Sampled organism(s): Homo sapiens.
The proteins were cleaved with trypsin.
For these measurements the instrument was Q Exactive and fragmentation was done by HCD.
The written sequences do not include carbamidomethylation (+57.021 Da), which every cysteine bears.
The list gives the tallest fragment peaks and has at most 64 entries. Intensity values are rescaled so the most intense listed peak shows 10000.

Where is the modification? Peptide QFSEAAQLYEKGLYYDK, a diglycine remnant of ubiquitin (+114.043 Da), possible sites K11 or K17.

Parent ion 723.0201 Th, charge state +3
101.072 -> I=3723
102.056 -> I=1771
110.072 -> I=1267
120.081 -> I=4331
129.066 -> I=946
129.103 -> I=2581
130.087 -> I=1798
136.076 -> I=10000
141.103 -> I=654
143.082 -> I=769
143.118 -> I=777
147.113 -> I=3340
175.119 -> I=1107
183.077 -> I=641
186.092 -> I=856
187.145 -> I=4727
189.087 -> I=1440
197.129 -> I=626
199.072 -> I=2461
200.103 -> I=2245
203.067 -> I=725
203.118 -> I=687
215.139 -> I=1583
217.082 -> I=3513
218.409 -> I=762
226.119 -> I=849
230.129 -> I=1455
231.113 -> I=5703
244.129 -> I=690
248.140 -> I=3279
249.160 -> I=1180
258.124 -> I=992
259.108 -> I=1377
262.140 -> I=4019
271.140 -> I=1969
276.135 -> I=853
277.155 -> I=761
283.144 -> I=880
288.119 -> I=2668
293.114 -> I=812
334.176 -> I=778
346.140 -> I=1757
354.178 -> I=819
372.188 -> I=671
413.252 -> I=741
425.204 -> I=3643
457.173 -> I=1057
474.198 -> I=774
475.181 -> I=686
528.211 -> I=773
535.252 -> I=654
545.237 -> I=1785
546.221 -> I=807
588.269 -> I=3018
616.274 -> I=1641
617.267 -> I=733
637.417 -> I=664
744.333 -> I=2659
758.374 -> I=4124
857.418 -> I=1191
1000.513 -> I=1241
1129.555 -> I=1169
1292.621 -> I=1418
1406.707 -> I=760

The modification resides on K11; written in full, QFSEAAQLYEK(gg)GLYYDK. The signal assigned to y_1 at 147.113, y_2 at 262.140 and y_3 at 425.204 is compatible with K11 and not with K17.

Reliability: 0.99
Fragment assignments:
101.07 → a_1
102.06 → immonium E
120.08 → immonium F
129.10 → y_1-H2O
130.09 → y_1-NH3
136.08 → immonium Y
143.08 → internal-AA
147.11 → y_1
189.09 → internal-SE-CO
199.07 → internal-SE-H2O
200.10 → internal-AQ
217.08 → internal-SE
244.13 → y_2-H2O
248.14 → a_2
249.16 → internal-LY-CO
258.12 → b_2-H2O
259.11 → b_2-NH3
262.14 → y_2
271.14 → internal-AAQ
276.14 → b_2
277.16 → internal-LY
288.12 → internal-SEA
293.11 → internal-YE
334.18 → internal-GLY
346.14 → b_3-NH3
354.18 → internal-EK(gg)-H2O
372.19 → internal-EK(gg)
413.25 → internal-K(gg)GL
425.20 → y_3
474.20 → b_4-H2O
475.18 → b_4-NH3
535.25 → internal-YEK(gg)
545.24 → b_5-H2O
546.22 → b_5-NH3
588.27 → y_4
616.27 → b_6-H2O
744.33 → b_7-H2O
758.37 → y_6
857.42 → b_8-H2O
1000.51 → y_7
1129.56 → y_8
1292.62 → y_9